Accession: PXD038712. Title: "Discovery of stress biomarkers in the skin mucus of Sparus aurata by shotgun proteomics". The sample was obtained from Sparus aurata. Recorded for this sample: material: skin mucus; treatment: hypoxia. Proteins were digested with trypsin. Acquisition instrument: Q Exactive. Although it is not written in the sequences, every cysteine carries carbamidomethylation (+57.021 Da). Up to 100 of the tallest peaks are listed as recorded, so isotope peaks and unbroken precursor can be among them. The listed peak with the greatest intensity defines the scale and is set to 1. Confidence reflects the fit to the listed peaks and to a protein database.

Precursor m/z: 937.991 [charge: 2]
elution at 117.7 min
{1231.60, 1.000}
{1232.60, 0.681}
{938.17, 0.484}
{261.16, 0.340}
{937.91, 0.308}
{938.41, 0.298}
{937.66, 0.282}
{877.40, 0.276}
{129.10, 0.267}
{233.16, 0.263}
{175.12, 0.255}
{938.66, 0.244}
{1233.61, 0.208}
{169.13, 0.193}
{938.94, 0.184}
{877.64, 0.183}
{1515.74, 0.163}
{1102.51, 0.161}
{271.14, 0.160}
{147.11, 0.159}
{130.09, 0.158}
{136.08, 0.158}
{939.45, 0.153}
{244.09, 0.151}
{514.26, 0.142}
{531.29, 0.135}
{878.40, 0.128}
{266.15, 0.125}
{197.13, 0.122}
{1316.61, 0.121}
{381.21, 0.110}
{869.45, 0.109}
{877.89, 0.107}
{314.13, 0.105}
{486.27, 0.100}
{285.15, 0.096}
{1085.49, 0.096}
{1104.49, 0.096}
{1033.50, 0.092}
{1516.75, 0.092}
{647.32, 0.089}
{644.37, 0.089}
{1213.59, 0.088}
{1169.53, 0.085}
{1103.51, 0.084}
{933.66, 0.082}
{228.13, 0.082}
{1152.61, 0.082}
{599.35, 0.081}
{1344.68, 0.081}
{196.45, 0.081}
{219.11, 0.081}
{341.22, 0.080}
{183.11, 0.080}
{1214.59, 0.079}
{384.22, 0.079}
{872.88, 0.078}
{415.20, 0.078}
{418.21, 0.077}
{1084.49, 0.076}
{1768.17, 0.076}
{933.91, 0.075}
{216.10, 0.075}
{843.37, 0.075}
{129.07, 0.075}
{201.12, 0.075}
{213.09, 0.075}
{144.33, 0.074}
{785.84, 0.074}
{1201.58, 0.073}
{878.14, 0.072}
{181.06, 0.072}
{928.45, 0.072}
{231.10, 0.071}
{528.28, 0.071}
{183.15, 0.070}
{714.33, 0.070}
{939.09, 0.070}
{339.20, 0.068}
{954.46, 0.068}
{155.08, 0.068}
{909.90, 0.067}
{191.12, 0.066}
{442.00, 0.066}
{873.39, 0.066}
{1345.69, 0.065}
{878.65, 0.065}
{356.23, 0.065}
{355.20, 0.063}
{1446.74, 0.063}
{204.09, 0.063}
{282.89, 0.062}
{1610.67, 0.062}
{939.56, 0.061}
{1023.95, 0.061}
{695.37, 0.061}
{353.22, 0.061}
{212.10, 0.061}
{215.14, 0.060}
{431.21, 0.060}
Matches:
1. LFVGNLPTGVTEEELEK (confidence 99%)
PTMs: none; Elemental formula: C84H135N19O29; Cleavages seen: 7 of 16; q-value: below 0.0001; Protein match: RRM domain-containing protein (A0A671VM06); Protein's organism: Sparus aurata; Precursor neutral mass: 1873.967 Da
Matched peaks: y1-H2O+ 129.10 | y1-NH3+ 130.09 | y1+ 147.11 | a2+ 233.16 | b2+ 261.16 | int(VGN) 271.14 | int(GNL) 285.15 | int(PTGV) 355.20 | int(VGNL) 384.22 | int(FVGN) 418.21 | b5-NH3+ 514.26 | b5+ 531.29 | b6+ 644.37 | y5+ 647.32 | y9+ 1033.50 | y11-H2O+ 1213.59 | y11-H2O+ isotope 1214.59 | y11+ 1231.60 | y11+ isotope 1232.60 | y11+ 2nd isotope 1233.61 | y12+ 1344.68 | y12+ isotope 1345.69 | y14+ 1515.74 | y14+ isotope 1516.75